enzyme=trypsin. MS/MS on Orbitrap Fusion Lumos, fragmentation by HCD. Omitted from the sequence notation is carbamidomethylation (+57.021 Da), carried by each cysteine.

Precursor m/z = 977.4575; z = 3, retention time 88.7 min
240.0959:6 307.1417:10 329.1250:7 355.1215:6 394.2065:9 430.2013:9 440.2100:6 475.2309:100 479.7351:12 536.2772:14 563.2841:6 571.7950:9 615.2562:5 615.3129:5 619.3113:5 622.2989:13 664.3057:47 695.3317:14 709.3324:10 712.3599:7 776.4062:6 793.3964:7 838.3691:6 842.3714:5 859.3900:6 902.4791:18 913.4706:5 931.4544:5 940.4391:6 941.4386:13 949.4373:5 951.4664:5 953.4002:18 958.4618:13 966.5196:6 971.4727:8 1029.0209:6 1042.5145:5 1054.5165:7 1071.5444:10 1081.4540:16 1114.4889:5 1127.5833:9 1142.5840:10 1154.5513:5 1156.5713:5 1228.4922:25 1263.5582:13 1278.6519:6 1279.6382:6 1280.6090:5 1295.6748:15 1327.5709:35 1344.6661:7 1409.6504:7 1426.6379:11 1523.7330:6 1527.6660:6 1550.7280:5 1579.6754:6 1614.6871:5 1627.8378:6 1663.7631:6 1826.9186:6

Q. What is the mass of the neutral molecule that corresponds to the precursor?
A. 2929.351 Da = 3 × (m/z − 1.00728).

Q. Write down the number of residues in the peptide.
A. 26 residues in total.

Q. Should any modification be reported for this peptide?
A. Yes, oxidation on M7 and oxidation on M17.

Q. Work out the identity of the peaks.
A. 240.0959 b2-NH3+ | 307.1417 y2+ | 329.1250 internal PAC | 355.1215 b3-NH3+ | 475.2309 y4+ | 622.2989 y5+ | 695.3317 b6-NH3+ | 709.3324 y6+ | 712.3599 b6+ | 838.3691 y7+ | 842.3714 b7-NH3+ | 859.3900 b7+ | 941.4386 b8-NH3+ | 953.4002 y8+ | 958.4618 b8+ | 1054.5165 b9-NH3+ | 1071.5444 b9+ | 1081.4540 y9+ | 1142.5840 b10+ | 1228.4922 y10+ | 1263.5582 y11-CH4SO+ | 1327.5709 y11+ | 1426.6379 y12+ | 1527.6660 y13+

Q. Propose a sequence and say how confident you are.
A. QQDLNIM(+15.99)VLASSSTVVM(+15.99)QDESFPACK
Probability: 99%

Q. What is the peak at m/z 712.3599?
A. At m/z 712.3599: b6+, corresponding to the first 6 residues (QQDLNI), charge 1+.